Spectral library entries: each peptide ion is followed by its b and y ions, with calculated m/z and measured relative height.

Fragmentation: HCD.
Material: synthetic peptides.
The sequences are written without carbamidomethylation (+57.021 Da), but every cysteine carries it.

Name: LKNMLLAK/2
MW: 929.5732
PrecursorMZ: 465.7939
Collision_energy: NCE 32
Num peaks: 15
147.113 26 y1
218.150 27 y2
242.186 17 b2
300.681 1 b5²⁺
331.234 23 y3
356.229 7 b3
409.252 49 y7²⁺
444.318 14 y4
487.270 5 b4
575.359 15 y5
600.354 9 b5
689.401 100 y6
713.438 3 b6
784.475 2 b7
817.496 20 y7

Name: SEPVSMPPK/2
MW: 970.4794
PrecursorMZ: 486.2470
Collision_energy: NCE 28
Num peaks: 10
147.113 5 y1
217.082 19 b2
244.166 3 y2
314.135 1 b3
341.218 22 y3
378.210 100 y7²⁺
472.259 2 y4
559.291 18 y5
658.359 9 y6
755.412 46 y7

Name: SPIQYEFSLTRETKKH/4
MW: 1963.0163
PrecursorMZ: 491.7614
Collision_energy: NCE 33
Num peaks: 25
156.077 100 y1
185.092 10 b2
257.161 3 y4²⁺
284.172 6 y2
298.176 9 b3
338.201 1 y8³⁺
367.212 4 y9³⁺
412.267 1 y3
416.235 2 y10³⁺
426.235 26 b4
450.257 11 y7²⁺
506.799 19 y8²⁺
513.314 1 y4
550.315 51 y9²⁺
589.298 20 b5
623.849 38 y10²⁺
642.357 1 y5
688.370 6 y11²⁺
718.341 12 b6
769.902 5 y12²⁺
798.458 1 y6
833.931 1 y13²⁺
865.409 1 b7
890.473 1 y14²⁺
899.506 1 y7

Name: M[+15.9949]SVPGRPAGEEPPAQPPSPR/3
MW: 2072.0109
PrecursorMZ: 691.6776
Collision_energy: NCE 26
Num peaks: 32
175.119 1 y1
235.075 16 b2
272.172 1 y2
277.158 4 y5²⁺
334.143 29 b3
425.233 1 y8²⁺
456.257 1 y4
473.759 45 y9²⁺
499.740 1 b10²⁺
538.280 1 y10²⁺
553.309 13 y5
564.261 5 b11²⁺
612.788 2 b12²⁺
644.318 1 b6
661.314 1 b13²⁺
681.368 2 y6
696.832 1 b14²⁺
715.357 1 y14²⁺
752.405 2 y7
760.862 2 b15²⁺
809.388 1 b16²⁺
812.408 1 b8
821.918 2 y16²⁺
849.458 11 y8
870.445 100 y17²⁺
919.979 8 y18²⁺
946.510 9 y9
963.495 3 y19²⁺
998.472 2 b10
1075.553 1 y10
1127.515 16 b11
1520.716 1 b15

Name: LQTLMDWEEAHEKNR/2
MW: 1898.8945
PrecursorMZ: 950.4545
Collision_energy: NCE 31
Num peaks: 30
175.119 21 y1
242.150 94 b2
289.162 23 y2
343.198 89 b3
417.257 42 y3
442.223 17 y7²⁺
456.282 14 b4
546.299 40 y4
587.322 4 b5
599.784 16 y9²⁺
657.297 12 y10²⁺
683.358 52 y5
702.349 16 b6
722.817 27 y11²⁺
754.395 59 y6
779.359 28 y12²⁺
829.883 78 y13²⁺
883.438 61 y7
888.428 4 b7
893.912 8 y14²⁺
1012.481 58 y8
1017.471 5 b8
1146.514 3 b9
1198.560 100 y9
1217.551 3 b10
1313.587 93 y10
1354.610 6 b11
1444.627 82 y11
1557.711 23 y12
1658.759 41 y13

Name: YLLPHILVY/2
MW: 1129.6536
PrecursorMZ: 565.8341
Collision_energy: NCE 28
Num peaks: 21
182.081 78 y1
277.155 100 b2
281.150 38 y2
312.679 2 b5²⁺
369.221 14 b6²⁺
390.239 9 b3
394.234 1 y3
425.763 19 b7²⁺
427.760 4 y7²⁺
475.297 5 b8²⁺
484.302 2 y8²⁺
487.292 1 b4
507.318 2 y4
624.350 11 b5
644.377 16 y5
737.434 30 b6
741.429 53 y6
850.519 55 b7
854.513 77 y7
949.587 47 b8
967.598 11 y8

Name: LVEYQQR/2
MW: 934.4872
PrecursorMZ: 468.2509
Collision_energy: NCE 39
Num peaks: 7
175.119 41 y1
213.160 15 b2
303.178 12 y2
431.236 12 y3
594.299 52 y4
723.342 100 y5
822.410 24 y6

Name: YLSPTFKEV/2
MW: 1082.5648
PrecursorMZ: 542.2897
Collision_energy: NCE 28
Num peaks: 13
118.086 8 y1
277.155 68 b2
360.700 22 y6²⁺
364.187 25 b3
375.224 12 y3
404.216 15 y7²⁺
483.750 2 b8²⁺
522.292 10 y4
623.340 9 y5
720.393 54 y6
807.425 100 y7
920.509 10 y8
966.493 5 b8

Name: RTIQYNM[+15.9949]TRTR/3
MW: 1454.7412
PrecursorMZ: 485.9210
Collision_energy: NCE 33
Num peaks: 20
175.119 48 y1
216.638 25 y3²⁺
250.153 12 b4²⁺
258.156 14 b2
267.161 21 y4²⁺
276.167 19 y2
340.679 3 y5²⁺
371.240 60 b3
397.701 3 y6²⁺
432.268 3 y3
479.232 4 y7²⁺
499.299 100 b4
533.315 4 y4
543.261 6 y8²⁺
590.798 6 b9²⁺
599.803 10 y9²⁺
641.322 7 b10²⁺
650.327 26 y10²⁺
662.362 36 b5
776.405 20 b6